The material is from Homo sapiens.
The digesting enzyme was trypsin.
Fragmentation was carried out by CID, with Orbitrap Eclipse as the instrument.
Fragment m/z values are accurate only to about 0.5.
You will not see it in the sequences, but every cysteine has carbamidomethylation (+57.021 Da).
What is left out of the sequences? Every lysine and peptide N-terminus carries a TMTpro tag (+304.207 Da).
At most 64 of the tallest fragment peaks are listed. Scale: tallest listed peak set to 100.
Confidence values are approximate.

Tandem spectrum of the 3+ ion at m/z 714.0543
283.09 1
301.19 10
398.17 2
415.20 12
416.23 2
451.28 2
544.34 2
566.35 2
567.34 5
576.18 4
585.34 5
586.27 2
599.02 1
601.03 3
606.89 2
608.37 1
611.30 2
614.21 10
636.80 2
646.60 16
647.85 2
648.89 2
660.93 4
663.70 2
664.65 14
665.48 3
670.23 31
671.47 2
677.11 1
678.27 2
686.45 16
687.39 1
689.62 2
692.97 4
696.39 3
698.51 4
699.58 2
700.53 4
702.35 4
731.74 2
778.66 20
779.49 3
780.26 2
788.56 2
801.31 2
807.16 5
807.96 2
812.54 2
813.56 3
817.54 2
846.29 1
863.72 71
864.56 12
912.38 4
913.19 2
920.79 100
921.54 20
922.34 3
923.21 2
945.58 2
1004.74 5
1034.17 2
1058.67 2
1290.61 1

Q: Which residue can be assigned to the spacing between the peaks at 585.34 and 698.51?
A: Between the peaks lies a gap of 113.17, matching leucine or isoleucine (L/I), for which the residue mass is 113.08.

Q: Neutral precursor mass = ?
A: Mass (neutral) 2139.141 Da, computed as (m/z − 1.00728) × 3.

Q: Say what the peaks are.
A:
| m/z | ion |
|---|---|
| 301.19 | y3 +PAN |
| 415.20 | y4 +N |
| 585.34 | y6 +GI |
| 698.51 | y7 +L |
| 544.34 | b6^2 |
| 601.03 | b7^2 +L |
| 664.65 | b8^2 +Q |
| 778.66 | b10^2 +NL |
| 807.16 | b11^2 +G |
| 863.72 | b12^2 +I |
| 920.79 | b13^2 +N |
| 1004.74 | b15^2 +PA |
| 567.34 | y6-H2O |
| 416.23 | y4 13C |
| 586.27 | y6 13C |
| 699.58 | y7 13C |

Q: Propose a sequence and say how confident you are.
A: FQEHLQLQNLGINPAN
Reliability: 0.99
Other contenders: -

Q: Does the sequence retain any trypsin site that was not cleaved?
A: None.

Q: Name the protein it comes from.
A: Clathrin heavy chain 1 (CLTC, Q00610), residues 9 to 24.